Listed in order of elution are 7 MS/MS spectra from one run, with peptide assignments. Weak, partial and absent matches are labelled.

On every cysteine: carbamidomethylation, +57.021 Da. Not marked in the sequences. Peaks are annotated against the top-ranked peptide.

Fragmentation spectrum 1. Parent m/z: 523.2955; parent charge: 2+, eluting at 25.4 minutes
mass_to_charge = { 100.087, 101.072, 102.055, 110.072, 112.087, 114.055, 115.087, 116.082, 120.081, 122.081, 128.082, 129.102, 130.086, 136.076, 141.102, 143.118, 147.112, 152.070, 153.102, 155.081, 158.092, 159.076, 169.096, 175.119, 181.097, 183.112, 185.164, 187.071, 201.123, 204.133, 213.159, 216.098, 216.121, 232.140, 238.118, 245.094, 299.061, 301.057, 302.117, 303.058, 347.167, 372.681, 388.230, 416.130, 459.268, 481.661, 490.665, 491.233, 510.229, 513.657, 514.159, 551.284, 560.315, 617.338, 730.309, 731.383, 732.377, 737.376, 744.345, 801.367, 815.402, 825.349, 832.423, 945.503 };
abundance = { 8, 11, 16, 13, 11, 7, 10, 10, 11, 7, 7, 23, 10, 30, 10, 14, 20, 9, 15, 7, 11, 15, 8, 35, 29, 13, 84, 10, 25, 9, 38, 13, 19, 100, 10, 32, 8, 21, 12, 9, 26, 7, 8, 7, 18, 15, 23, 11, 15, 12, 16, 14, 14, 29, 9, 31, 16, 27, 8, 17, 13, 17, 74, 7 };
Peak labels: 175.119 (y(1)+); 388.230 (y(3)+); 459.268 (y(4)+); 560.315 (y(5)+); 617.338 (y(6)+); 731.383 (y(7)+); 832.423 (y(8)+); 945.503 (y(9)+); 213.159 (b(2)+); 158.092 (y(1)-NH3+); 815.402 (y(8)-NH3+); 185.164 (a(2)+); 112.087 (imm(R-NH3))
Hits: {"VLTNGTAVNR picked at isotope +1": "confident"}
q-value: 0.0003
Order not fixed by the main ion series: V8-N9

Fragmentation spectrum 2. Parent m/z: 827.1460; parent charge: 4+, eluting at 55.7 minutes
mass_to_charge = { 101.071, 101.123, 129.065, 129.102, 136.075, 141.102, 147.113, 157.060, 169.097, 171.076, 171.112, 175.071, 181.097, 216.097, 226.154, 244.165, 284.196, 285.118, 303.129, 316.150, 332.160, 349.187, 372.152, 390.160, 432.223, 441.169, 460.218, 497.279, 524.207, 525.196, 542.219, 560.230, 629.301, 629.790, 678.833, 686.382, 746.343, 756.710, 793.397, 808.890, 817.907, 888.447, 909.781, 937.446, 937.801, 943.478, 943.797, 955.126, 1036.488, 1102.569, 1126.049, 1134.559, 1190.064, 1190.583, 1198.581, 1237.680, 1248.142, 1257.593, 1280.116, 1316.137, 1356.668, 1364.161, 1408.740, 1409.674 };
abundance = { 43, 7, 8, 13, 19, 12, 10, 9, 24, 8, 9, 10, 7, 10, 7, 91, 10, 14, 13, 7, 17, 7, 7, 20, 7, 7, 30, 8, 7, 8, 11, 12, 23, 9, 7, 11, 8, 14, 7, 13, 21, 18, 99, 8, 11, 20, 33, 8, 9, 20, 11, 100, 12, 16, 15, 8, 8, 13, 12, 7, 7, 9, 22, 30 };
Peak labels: 147.113 (y(1)+); 686.382 (y(6)+); 1257.593 (y(11)+); 629.301 (y(11)++); 1356.668 (y(12)+); 678.833 (y(12)++); 1036.488 (y(18)++); 1134.559 (y(20)++); 756.710 (y(20)+++); 1198.581 (y(21)++); 1280.116 (y(22)++); 1364.161 (y(24)++); 909.781 (y(24)+++); 175.071 (b(2)+); 303.129 (b(3)+); 390.160 (b(4)+); 129.102 (y(1)-H2O+); 1126.049 (y(20)-NH3++); 1190.064 (y(21)-NH3++); 157.060 (b(2)-H2O+); 285.118 (b(3)-H2O+); 372.152 (b(4)-H2O+); 560.230 (b(6)-H2O+); 141.102 (int(PA-CO)); 169.097 (int(PA)); 216.097 (int(SQ)); 332.160 (int(PAY)); 460.218 (int(PAYQ)); 101.071 (imm(Q)); 136.075 (imm(Y))
Hits: {"SSQSSTPAYQPVTM(+15.99)RPVDVPEETDEGPQKK picked at isotope +1": "probable"}
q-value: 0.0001
Order not fixed by the main ion series: S5-T6, P7-A8, P11-V12, T13-D18, P20-D24, E25-K29

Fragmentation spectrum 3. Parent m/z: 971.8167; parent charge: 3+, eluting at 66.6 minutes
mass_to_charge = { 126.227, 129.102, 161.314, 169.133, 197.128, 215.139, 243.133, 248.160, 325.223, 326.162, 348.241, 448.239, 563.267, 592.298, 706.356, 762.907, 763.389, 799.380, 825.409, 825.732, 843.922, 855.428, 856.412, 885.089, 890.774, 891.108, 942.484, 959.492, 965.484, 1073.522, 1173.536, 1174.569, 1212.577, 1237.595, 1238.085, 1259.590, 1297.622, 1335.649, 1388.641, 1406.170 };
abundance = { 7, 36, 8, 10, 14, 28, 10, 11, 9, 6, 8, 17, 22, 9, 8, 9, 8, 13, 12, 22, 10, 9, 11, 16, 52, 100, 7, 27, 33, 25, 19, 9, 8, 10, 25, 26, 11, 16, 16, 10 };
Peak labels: 248.160 (y(2)+); 448.239 (y(4)+); 563.267 (y(5)+); 763.389 (y(7)+); 959.492 (y(9)+); 1259.590 (y(12)+); 1388.641 (y(13)+); 843.922 (y(16)++); 1073.522 (y(20)++); 1173.536 (y(22)++); 1237.595 (y(23)++); 1335.649 (y(25)++); 890.774 (y(25)+++); 243.133 (b(2)+); 1297.622 (b(12)+); 762.907 (b(14)++); 129.102 (y(1)-H2O+); 942.484 (y(9)-NH3+); 215.139 (a(2)+); 965.484 (precursor-H2O+++); 169.133 (int(PV-CO)); 197.128 (int(PV)); 325.223 (int(PVK)); 891.108 (y(25)+++ M+1)
Hits: {"EIPVKEASNEEAKVEGENPVTVDAETK picked at isotope +1": "confident"}
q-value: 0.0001
Protein's organism: Marchantia polymorpha
Order not fixed by the main ion series: E1-I2, P3-V4, E6-A7, S8-E11, K13-V14, G16-N18, P19-V20, T21-V22, A24-E25, T26-K27

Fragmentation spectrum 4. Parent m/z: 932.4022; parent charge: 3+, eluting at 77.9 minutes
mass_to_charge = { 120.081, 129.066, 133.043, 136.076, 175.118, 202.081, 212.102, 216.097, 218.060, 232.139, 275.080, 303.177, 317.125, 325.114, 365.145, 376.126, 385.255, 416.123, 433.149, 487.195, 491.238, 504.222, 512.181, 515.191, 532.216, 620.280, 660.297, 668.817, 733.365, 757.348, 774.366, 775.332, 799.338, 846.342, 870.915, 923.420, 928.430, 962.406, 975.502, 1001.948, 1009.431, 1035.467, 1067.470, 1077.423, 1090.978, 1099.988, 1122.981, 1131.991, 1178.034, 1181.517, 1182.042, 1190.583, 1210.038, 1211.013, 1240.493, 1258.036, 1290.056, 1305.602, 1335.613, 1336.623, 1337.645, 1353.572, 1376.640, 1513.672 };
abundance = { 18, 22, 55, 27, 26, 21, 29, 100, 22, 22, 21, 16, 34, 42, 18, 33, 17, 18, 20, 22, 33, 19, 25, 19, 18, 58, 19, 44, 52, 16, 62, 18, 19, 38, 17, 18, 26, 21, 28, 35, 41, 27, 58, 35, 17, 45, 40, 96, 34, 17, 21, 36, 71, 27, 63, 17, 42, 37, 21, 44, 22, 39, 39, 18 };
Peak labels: 175.118 (y(1)+); 232.139 (y(2)+); 491.238 (y(4)+); 620.280 (y(5)+); 733.365 (y(6)+); 1190.583 (y(10)+); 1305.602 (y(11)+); 1376.640 (y(12)+); 757.348 (y(13)++); 870.915 (y(15)++); 928.430 (y(16)++); 1001.948 (y(17)++); 1067.470 (y(18)++); 1131.991 (y(19)++); 1181.517 (y(20)++); 1210.038 (y(21)++); 1290.056 (y(22)++); 216.097 (b(2)+); 376.126 (b(3)+); 433.149 (b(4)+); 532.216 (b(5)+); 1035.467 (y(18)-CH4SO++); 1099.988 (y(19)-CH4SO++); 1122.981 (y(19)-H2O++); 1178.034 (y(21)-CH4SO++); 416.123 (b(4)-NH3+); 515.191 (b(5)-NH3+); 504.222 (a(5)+); 218.060 (int(CG)); 275.080 (int(NC)); 317.125 (int(CGV)); 133.043 (imm(C(cam)))
Hits: {"TNCGVEMM(+15.99)DLNHADSQELIECVGR picked at isotope +1": "probable"}
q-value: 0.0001
Protein's organism: Marchantia polymorpha
Order not fixed by the main ion series: T1-N2, L10-N11, S15-L18, C21-V22

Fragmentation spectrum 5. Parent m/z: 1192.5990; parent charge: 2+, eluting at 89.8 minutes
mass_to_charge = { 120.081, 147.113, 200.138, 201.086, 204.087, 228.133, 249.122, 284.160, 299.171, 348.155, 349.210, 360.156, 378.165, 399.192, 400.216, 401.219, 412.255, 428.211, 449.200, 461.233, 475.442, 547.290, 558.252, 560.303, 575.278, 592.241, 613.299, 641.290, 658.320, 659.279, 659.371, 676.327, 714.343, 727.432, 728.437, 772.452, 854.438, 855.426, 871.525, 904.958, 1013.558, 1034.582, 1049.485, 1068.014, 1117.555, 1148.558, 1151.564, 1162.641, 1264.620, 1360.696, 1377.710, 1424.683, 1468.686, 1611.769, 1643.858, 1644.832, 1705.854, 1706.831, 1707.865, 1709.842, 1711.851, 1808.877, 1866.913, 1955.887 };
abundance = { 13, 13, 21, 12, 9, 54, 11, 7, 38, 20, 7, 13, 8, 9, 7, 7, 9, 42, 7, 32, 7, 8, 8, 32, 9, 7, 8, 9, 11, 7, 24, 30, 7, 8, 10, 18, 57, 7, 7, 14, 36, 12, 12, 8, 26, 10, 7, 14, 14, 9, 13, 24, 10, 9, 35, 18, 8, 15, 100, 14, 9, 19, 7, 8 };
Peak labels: 147.113 (y(1)+); 461.233 (y(4)+); 560.303 (y(5)+); 659.371 (y(6)+); 772.452 (y(7)+); 871.525 (y(8)+); 1034.582 (y(9)+); 1162.641 (y(11)+); 1424.683 (y(13)+); 1707.865 (y(16)+); 854.438 (y(16)++); 1808.877 (y(17)+); 904.958 (y(17)++); 228.133 (b(2)+); 299.171 (b(3)+); 428.211 (b(4)+); 575.278 (b(5)+); 676.327 (b(6)+); 1643.858 (y(16)-CH4SO+); 558.252 (b(5)-NH3+); 658.320 (b(6)-H2O+); 200.138 (a(2)+); 400.216 (a(4)+); 201.086 (int(AE)); 249.122 (int(FT)); 284.160 (int(PSV)); 348.155 (int(AEF)); 360.156 (int(EFT-H2O)); 378.165 (int(EFT)); 449.200 (int(AEFT)); 120.081 (imm(F))
Hits: {"NLAEFTPSVDM(+15.99)GAYVIVVNAEK picked at isotope +1": "confident"}
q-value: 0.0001
Order not fixed by the main ion series: N1-L2, P7-V9, D10-M11, G12-A13, N19-E21

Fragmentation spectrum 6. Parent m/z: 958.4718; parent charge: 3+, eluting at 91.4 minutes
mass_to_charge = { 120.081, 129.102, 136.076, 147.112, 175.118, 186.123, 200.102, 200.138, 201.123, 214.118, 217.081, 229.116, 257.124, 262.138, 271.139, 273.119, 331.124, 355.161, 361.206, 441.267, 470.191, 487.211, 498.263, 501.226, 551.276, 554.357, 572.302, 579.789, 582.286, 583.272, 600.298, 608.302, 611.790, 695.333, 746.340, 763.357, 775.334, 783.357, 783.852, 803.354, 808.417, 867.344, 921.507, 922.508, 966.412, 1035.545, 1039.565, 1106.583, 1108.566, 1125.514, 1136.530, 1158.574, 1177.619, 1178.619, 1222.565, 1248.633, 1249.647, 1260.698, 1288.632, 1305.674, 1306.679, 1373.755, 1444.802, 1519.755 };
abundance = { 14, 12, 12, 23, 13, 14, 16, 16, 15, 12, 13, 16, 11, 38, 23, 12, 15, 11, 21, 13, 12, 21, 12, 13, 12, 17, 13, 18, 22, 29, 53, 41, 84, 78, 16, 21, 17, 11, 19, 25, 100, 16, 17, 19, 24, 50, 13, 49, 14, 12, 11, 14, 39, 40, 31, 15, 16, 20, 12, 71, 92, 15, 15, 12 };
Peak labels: 175.118 (y(1)+); 1125.514 (y(9)+); 1222.565 (y(10)+); 611.790 (y(10)++); 441.267 (b(4)+); 554.357 (b(5)+); 1158.574 (y(10)-CH4SO+); 579.789 (y(10)-CH4SO++); 120.081 (imm(F))
Hits: {"ILDVLIGEQ(+0.98)PTVEGDAPPTDTM(+15.99)EIFR": "unlikely", "ILDVLIGEQPTVEGDAPPTDTM(+15.99)EIFR picked at isotope +1": "unlikely", "IYIPAGGVASDGPASWRSPEDCILVDK": "unlikely"}

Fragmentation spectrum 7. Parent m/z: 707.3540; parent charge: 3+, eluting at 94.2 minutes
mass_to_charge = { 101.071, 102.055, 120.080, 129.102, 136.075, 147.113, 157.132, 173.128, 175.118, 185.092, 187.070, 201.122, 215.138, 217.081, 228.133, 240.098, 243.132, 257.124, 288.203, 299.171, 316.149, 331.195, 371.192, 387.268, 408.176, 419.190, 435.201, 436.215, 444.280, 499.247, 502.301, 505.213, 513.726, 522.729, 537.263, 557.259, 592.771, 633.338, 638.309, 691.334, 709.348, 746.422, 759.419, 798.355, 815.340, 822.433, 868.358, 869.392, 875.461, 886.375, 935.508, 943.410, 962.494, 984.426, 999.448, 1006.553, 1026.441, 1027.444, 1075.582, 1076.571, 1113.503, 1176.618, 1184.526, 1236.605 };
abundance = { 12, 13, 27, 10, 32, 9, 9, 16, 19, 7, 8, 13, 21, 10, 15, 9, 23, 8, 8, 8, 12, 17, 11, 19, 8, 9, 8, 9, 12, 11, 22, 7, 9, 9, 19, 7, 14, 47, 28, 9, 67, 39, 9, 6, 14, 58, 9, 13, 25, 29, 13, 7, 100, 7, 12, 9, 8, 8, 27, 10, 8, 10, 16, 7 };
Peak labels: 175.118 (y(1)+); 288.203 (y(2)+); 387.268 (y(3)+); 502.301 (y(4)+); 633.338 (y(5)+); 746.422 (y(6)+); 875.461 (y(7)+); 962.494 (y(8)+); 1075.582 (y(9)+); 1176.618 (y(10)+); 243.132 (b(2)+); 371.192 (b(3)+); 499.247 (b(4)+); 815.340 (b(7)+); 943.410 (b(8)+); 1026.441 (b(9)-H2O+); 1027.444 (b(9)-NH3+); 215.138 (a(2)+); 101.071 (imm(Q)); 102.055 (imm(E))
Hits: {"IEQQSDNQTLSEIMDVLR picked at isotope +1": "confident"}
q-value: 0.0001
Order not fixed by the main ion series: I1-E2, S5-N7

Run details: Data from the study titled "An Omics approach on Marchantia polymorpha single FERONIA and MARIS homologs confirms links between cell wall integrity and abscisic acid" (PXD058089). Sample source (organism): Marchantia polymorpha. Digestion enzyme: trypsin. Measured on Q Exactive Plus (HCD).